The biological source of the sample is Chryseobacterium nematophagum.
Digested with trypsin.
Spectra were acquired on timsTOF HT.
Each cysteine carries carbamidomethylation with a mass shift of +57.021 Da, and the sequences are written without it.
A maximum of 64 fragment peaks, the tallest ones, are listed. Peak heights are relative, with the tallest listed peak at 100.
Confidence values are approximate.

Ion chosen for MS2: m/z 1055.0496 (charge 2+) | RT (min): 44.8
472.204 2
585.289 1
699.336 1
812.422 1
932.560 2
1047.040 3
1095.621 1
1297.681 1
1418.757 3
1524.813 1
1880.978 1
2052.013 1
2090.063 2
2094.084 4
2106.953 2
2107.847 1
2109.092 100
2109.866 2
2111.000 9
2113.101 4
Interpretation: N[+0.9840]INEINISDYPKGNYILK [0.80] / NIN[+0.9840]EINISDYPKGNYILK [0.10] / none of these [0.10]
From protein: T9SS C-terminal target domain-containing protein (D1632_14900, A0A3M7L9F9); Location: 292-309; Organism: Chryseobacterium nematophagum; Precursor neutral mass: 2108.085 Da
Peak assignments for the leading candidate: 932.56: y8; 1095.62: y9; 1297.68: y11; 1524.81: y13; 1880.98: y16; 472.20: b4; 585.29: b5; 699.34: b6; 812.42: b7; 2109.09: parent